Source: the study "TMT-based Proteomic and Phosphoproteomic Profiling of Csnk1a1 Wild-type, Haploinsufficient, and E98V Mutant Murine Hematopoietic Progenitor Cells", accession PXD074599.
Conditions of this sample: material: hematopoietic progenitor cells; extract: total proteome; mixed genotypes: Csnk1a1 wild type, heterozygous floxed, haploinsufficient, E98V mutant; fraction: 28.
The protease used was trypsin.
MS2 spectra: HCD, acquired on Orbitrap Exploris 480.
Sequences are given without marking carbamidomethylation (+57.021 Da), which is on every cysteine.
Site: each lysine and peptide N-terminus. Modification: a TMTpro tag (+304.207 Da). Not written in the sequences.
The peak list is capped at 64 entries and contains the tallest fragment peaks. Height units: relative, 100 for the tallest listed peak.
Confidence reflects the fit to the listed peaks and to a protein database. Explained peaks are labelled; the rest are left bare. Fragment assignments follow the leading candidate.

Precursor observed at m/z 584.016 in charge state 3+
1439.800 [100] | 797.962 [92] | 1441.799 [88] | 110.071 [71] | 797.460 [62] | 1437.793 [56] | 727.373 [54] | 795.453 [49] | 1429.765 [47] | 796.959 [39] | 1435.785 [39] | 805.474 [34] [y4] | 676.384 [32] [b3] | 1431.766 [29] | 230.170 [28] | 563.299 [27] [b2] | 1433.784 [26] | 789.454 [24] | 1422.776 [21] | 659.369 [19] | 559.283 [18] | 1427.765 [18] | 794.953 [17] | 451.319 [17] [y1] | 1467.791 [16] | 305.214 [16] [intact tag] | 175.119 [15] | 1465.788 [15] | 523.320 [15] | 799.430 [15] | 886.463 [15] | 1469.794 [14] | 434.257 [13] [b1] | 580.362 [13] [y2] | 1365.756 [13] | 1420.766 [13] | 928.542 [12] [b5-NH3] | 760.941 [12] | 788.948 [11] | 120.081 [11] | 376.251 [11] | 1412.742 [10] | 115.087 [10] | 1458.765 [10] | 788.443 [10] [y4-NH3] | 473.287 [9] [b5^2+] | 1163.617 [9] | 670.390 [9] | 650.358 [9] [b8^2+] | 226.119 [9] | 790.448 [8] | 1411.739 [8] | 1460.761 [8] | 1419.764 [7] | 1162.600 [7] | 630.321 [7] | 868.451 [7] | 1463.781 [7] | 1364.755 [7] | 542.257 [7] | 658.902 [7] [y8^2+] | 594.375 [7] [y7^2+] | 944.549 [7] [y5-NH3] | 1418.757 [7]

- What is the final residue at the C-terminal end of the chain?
  Lysine, written K.

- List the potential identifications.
  EELLRPQEK - 99%

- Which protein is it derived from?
  Na(+)/H(+) exchange regulatory cofactor NHE-RF1 (Nherf1, P70441), residues 108 to 116; the same sequence is also encoded elsewhere (other genes: 1).